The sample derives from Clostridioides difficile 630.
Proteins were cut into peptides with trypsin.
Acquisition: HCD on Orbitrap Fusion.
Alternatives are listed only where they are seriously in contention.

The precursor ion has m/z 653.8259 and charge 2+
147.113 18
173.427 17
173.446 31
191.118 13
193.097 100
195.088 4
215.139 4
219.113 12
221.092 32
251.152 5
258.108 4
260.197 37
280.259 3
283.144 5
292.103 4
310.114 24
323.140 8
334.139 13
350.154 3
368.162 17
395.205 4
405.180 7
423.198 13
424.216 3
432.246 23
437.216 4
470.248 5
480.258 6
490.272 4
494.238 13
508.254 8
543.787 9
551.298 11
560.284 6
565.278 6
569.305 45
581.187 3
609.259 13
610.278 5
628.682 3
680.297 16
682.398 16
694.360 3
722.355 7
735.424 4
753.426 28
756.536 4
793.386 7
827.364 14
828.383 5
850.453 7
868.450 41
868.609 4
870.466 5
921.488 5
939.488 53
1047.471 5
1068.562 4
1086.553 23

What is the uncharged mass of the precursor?
The m/z less the proton mass (1.00728), all multiplied by 2, is 1305.637 Da.

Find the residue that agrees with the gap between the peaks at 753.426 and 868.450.
Gap 115.024: aspartate (D), residue mass 115.027.

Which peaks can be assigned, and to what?
147.113: y1
191.118: int(FA-CO)
193.097: a2
195.088: int(HG)
219.113: int(FA)
221.092: b2
251.152: int(LH)
258.108: int(ADA)
260.197: y2
310.114: int(HGD)
334.139: int(FAD)
350.154: b3-H2O
368.162: b3
405.180: int(FADA)
423.198: int(LHGD)
432.246: y4
437.216: int(DALH)
470.248: y9++
543.787: y10++
551.298: y5-H2O
569.305: y5
735.424: y7-H2O
753.426: y7
868.450: y8
921.488: y9-H2O
939.488: y9
1086.553: y10

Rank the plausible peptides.
GYFADALHGDLK (0.99)

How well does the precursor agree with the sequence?
Theoretical m/z = 653.8250, thus error = +1.4 ppm.

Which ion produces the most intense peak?
Peak m/z 193.097 -> a2: the first 2 residues (GY), charge 1+, minus CO.